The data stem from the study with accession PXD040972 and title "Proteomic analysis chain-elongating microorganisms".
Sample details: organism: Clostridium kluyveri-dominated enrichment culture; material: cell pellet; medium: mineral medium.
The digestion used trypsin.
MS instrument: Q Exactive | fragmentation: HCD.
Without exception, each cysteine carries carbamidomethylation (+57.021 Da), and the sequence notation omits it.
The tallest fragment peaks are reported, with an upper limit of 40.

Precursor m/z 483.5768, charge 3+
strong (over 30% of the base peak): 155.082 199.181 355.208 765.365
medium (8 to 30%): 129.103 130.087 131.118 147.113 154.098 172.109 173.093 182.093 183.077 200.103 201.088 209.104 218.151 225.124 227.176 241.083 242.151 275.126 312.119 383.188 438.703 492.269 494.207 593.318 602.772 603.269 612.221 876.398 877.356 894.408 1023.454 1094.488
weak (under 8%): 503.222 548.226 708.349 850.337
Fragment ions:
y1 +K 147.113
y2 +A 218.151
y3 +H 355.208
y4 +H 492.269
y5 +T 593.318
y6 +D 708.349
y7 +G 765.365
y7++ 383.188
y8 +E 894.408
y9 +E 1023.454
y10 +A 1094.488
b2 +IL 227.176
y1-H2O 129.103
y1-NH3 130.087
y8-H2O 876.398
y8-H2O++ 438.703
y9-H2O++ 503.222
y11-H2O++ 602.772
y11-NH3++ 603.269
a2 199.181
int. QA-CO 172.109
int. AE-CO 173.093
int. AE-H2O 183.077
int. QA 200.103
int. AE 201.088
int. HA 209.104
int. LQ 242.151
int. HH 275.126
Interpretation: ILQAEEGDTHHAK 99%
Elemental formula: C61H97N19O22; Intensity explained: 79%; Bond coverage: 11 of 12; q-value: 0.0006; Observed mass: 1447.709 Da; Stretches of unproven order: none